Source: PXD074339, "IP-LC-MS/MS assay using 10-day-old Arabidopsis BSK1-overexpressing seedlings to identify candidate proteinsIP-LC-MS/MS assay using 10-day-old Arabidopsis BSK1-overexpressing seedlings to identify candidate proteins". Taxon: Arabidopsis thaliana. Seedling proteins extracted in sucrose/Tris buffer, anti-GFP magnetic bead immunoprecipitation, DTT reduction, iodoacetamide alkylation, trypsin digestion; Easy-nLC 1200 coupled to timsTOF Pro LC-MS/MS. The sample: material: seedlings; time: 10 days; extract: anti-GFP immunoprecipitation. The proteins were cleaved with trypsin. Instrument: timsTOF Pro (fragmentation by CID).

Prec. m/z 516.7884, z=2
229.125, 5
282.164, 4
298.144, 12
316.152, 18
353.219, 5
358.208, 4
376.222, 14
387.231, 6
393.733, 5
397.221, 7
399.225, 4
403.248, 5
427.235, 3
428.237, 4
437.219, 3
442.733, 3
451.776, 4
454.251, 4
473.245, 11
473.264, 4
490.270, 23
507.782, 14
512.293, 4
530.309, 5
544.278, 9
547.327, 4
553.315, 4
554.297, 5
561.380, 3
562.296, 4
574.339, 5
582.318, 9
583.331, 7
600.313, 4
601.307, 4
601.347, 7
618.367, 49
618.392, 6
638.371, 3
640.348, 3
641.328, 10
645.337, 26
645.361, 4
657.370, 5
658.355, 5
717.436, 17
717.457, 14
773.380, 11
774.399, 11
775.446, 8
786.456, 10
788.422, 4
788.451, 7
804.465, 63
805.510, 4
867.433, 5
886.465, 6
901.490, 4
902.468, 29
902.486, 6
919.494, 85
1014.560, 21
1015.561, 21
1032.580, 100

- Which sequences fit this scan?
  IDSVKNTQK
Posterior probability: 0.99

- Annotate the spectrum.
  229.13 b(2) | 298.14 b(3)-H2O | 316.15 b(3) | 358.21 y(3)-H2O | 376.22 y(3) | 393.73 y(7)-H2O(2+) | 473.25 y(4)-NH3 | 490.27 y(4) | 507.78 parent-H2O(2+) | 601.35 y(5)-NH3 | 618.37 y(5) | 640.35 b(6)-NH3 | 657.37 b(6) | 717.44 y(6) | 786.46 y(7)-H2O | 804.47 y(7) | 886.47 b(8) | 901.49 y(8)-H2O | 902.47 y(8)-NH3 | 919.49 y(8) | 1032.58 parent

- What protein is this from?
  ATP synthase gamma chain 1, chloroplastic (ATPC1, Q01908), residues 60 to 68 (not unique: other genes encoding it, 3).

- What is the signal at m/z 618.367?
  Peak at m/z 618.367, assigned y(5): the last 5 residues (KNTQK), charge 1+.

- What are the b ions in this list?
  b2, b3, b6 and b8.